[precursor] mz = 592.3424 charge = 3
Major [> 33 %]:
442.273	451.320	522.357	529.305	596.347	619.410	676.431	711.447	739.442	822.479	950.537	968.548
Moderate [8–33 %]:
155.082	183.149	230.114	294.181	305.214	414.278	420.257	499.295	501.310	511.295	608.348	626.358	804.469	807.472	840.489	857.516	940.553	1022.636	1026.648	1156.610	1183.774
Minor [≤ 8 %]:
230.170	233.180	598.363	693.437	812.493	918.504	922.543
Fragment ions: 155.082 is int GP, 230.114 is int TQ, 305.214 is whole tag, 414.278 is a1, 442.273 is b1, 451.320 is y1, 501.310 is a2, 511.295 is b2-H2O, 522.357 is y2, 529.305 is b2, 598.363 is a3, 608.348 is b3-H2O, 619.410 is y3, 626.358 is b3, 676.431 is y4, 711.447 is a4, 739.442 is b4, 807.472 is y5, 812.493 is a5, 822.479 is b5-H2O, 840.489 is b5, 918.504 is y6-NH3, 940.553 is a6, 950.537 is b6-H2O, 968.548 is b6, 1156.610 is b8
Sequences that fit:
* [+304.2071]-HSPLTQMGPAK[+304.2071] (prob. 99%)
Mods: a TMTpro tag on the N-terminus and a TMTpro tag on K11
Explained intensity: 83%
Measured neutral mass: 1774.005 Da

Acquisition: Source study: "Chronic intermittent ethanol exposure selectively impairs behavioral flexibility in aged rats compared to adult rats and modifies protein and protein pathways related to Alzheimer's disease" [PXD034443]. Sample origin: Rattus norvegicus. The sample: material: hippocampus; time: aged (70 weeks old at start); tmt mix: ethanol gavage and water gavage rats; fraction: 12. Enzyme: trypsin. Instrument for these spectra: Q Exactive HF.